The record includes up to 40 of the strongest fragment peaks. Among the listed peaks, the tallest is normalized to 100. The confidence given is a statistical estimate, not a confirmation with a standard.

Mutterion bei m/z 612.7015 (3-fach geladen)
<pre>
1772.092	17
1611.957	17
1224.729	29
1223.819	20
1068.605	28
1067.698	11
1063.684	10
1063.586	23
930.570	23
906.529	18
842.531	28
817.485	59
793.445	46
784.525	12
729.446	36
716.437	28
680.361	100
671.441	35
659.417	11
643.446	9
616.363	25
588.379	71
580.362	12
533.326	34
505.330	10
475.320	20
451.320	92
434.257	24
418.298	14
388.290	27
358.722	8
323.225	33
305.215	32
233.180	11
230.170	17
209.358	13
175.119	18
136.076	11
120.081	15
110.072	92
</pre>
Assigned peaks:
* 110.072 = immonium H
* 305.215 = intact tag
* 358.722 = y4^2
* 434.257 = b1
* 451.320 = y1
* 505.330 = a2
* 533.326 = b2
* 588.379 = y2
* 616.363 = b3-64
* 659.417 = y3
* 680.361 = b3
* 716.437 = y4
* 729.446 = b4-64
* 793.445 = b4
* 817.485 = y5
* 842.531 = b5-64
* 906.529 = b5
* 930.570 = y6
Best match: [+304.2071]-EVM[+15.9949]ILITGAHK[+304.2071]
Confidence: firm, 99%
Mods: a TMTpro tag on the N-terminus, oxidation on M3 and a TMTpro tag on K11
Elemental formula: C70[13C]14H144N16[15N]4O22S
Precursor mass error: -0.5 ppm
Cleavages seen: 10 of 10
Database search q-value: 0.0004
Precursor neutral mass: 1835.083 Da

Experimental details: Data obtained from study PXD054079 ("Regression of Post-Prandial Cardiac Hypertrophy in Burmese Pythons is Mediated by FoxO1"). The analysed material came from Python bivittatus. Sample conditions: material: heart ventricle tissue; mixed: pooled feeding timepoints (TMT multiplex). Digested with trypsin. Measured on Q Exactive HF-X. Note that fragments of known charge are reported as if singly charged.